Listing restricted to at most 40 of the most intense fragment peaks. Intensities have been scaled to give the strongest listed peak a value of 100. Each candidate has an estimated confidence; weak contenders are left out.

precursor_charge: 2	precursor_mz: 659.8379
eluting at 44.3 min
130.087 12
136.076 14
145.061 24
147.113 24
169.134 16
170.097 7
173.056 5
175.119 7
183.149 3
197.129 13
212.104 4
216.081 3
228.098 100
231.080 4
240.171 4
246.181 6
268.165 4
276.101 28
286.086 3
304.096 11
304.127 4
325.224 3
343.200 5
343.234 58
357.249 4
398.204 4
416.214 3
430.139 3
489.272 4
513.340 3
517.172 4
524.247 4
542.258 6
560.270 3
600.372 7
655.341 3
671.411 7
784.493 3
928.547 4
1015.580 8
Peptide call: [Carbamidomethyl]-DMSGSLASGIPVK [highly likely]
Modified residues: carbamidomethylation on the N-terminus | Calculated mass: 1317.6599 Da | Precursor error: +1.1 ppm | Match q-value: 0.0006 | Precursor neutral mass: 1317.661 Da | Order not shown by the fragments: G4-S5, G9-I10
Interpreted peaks: {"130.09": "y1-NH3", "145.06": "a1", "147.11": "y1", "169.13": "int PV-CO", "173.06": "b1", "197.13": "int PV", "246.18": "y2", "268.17": "int GIP", "276.10": "a2", "286.09": "b2-H2O", "304.10": "b2", "325.22": "y3-H2O", "343.23": "y3", "430.14": "b4-H2O", "513.34": "y5", "517.17": "b5-H2O", "600.37": "y6", "671.41": "y7", "784.49": "y8", "928.55": "y10", "1015.58": "y11"}

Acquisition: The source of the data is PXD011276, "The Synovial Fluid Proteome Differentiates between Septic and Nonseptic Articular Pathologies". The origin of the sample is Equus caballus. Experimental condition: material: synovial fluid; health: osteochondrosis; extract: ProteoMiner low-abundance protein enrichment, on-bead tryptic digest. Protein cleavage by trypsin. Acquisition instrument: Q Exactive.